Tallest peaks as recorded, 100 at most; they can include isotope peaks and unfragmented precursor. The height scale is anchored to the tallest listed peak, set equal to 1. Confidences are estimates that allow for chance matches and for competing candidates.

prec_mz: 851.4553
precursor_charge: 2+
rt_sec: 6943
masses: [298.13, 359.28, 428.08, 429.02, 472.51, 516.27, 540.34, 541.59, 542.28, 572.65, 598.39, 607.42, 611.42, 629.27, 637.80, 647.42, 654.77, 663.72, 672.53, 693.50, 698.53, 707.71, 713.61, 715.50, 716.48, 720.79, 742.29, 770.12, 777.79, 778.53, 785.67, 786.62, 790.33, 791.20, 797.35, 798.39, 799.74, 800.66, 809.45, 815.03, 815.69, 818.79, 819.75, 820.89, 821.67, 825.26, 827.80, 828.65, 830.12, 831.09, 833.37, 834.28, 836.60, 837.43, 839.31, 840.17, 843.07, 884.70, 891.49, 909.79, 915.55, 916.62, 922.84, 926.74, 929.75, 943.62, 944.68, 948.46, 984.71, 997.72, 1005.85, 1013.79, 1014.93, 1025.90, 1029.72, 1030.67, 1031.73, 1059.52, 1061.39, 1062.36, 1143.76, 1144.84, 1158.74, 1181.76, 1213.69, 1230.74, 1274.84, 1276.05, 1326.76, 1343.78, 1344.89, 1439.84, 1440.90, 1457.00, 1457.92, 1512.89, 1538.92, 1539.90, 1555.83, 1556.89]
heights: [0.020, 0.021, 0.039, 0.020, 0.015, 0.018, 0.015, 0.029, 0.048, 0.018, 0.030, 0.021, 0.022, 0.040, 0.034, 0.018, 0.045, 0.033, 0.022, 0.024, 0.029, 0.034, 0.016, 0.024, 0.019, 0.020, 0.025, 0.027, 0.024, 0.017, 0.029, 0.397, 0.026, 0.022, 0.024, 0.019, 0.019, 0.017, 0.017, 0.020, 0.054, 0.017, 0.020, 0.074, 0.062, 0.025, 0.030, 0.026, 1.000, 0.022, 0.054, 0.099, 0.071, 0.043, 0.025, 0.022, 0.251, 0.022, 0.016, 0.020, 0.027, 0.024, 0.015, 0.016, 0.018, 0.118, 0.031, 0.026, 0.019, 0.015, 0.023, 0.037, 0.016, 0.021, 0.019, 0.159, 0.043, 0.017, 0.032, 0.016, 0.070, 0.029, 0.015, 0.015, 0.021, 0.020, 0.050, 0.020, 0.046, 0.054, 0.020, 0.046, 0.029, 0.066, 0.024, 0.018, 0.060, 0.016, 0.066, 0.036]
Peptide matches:
- [Carbamyl]-SPAEMLSPRMSILVK, fairly confident, 85%
- anything else, doubtful, 15%
Calculated monoisotopic mass: 1700.8953 Da; Error: +0.4 ppm; Bonds covered: 6 of 14; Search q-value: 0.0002; Species: Bacillus subtilis; Order not shown by the fragments: P2-E4, M5-L6, P8-I12, L13-V14
Annotated peaks: y3 at 359.28; y8 at 943.62; y9 at 1030.67; y11 at 1274.84; y14++ at 786.62; b12 at 1343.78; b14 at 1555.83; b11-NH3 at 1213.69; b12-NH3 at 1326.76; b13-NH3 at 1439.84; b14-NH3 at 1538.92; y8 isotope at 944.68; y9 isotope at 1031.73; b12 isotope at 1344.89; b13-NH3 isotope at 1440.90; b14-NH3 isotope at 1539.90; b14 isotope at 1556.89

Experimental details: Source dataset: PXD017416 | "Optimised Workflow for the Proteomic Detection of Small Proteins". Derived from Bacillus subtilis subsp. subtilis str. 168. The sample: strain: 168 trp+; material: cells; extract: Lys-C digest; method: LTQ Orbitrap Elite, CID. Fragmentation by CID. The fragment scans are low resolution (about ±0.5 m/z).